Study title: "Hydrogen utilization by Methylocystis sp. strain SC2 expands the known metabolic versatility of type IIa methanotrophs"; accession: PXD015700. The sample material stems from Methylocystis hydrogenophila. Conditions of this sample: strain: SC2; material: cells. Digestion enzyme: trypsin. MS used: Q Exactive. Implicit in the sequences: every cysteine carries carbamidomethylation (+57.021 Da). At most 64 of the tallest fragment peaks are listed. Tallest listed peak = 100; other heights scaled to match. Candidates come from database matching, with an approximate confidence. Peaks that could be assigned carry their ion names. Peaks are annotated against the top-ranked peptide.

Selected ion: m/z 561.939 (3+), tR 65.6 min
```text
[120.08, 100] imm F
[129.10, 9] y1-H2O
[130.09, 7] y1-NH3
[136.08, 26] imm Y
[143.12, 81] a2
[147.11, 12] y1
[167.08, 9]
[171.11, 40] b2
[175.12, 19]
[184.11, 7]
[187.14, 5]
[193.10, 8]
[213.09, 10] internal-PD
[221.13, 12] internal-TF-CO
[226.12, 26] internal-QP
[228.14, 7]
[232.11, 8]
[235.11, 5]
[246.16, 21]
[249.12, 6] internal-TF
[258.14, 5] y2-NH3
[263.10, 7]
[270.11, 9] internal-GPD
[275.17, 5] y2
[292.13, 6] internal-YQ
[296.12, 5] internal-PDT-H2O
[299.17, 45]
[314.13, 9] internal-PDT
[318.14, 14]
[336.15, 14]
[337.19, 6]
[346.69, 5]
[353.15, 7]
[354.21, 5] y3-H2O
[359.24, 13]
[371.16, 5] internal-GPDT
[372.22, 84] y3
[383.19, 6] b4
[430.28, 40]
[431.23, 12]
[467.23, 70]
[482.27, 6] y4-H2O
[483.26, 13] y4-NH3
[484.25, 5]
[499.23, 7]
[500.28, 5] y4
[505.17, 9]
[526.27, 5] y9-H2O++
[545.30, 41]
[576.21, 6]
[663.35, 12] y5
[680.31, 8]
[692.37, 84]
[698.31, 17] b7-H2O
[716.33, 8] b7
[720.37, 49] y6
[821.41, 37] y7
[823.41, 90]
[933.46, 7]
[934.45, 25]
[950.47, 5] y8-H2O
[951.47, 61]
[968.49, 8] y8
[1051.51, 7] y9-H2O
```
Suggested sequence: LGPDTMTFTGYQPQK
Confidence: 99%
Competing matches: nothing close
Calculated monoisotopic mass: 1682.7974 Da | Share of listed intensity explained: 49% | Bonds covered: 10 of 14